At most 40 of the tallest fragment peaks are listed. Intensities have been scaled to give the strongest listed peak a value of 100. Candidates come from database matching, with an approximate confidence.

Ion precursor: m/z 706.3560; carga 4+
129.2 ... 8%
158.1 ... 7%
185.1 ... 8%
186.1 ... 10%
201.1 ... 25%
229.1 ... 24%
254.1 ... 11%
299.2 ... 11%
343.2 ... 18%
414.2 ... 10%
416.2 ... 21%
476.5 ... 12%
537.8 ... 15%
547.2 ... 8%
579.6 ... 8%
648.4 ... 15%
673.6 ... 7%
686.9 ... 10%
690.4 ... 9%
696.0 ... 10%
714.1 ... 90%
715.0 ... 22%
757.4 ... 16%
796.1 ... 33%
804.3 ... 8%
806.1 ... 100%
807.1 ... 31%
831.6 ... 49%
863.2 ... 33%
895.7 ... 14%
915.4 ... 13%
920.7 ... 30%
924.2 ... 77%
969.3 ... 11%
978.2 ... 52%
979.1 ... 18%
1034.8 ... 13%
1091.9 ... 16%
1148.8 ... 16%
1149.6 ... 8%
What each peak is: y1-17 (158.1), a2 (201.1), b2 (229.1), b3 (343.2), b4 (414.2), y12^3 (476.5), y14^3 (537.8), y9^2 (579.6), y5 (673.6), y12^2 (714.1), y13^2 (757.4), y14^2 (806.1), y15^2 (863.2), y16^2 (920.7), y17-18^2 (969.3), y17^2 (978.2), y18^2 (1034.8), y19^2 (1091.9), y20^2 (1148.8)
Match: VENALNNLDDNPSPGDRQSLLEKQR, 0.99
Modified residues: none
Chemical formula: C116H192N38O44
Theoretical neutral mass: 2821.3955 Da
Explained intensity: 56%
Bond coverage: 14 of 24
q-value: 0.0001
Organism: Mus musculus
Order not shown by the fragments: V1-E2, P14-D16, R17-L20, L21-R25

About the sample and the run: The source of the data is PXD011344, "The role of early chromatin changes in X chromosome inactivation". Sample origin: Mus musculus. Experimental condition: strain: TX1072 female embryonic stem cell line or derived clone; material: embryonic stem cell nuclear extract; extract: anti-FLAG immunoprecipitation, on-bead digest. Enzyme used for proteolysis: trypsin. Spectra were recorded on Orbitrap Fusion using HCD fragmentation. Fragment masses are of low resolution, good to about 0.5 m/z.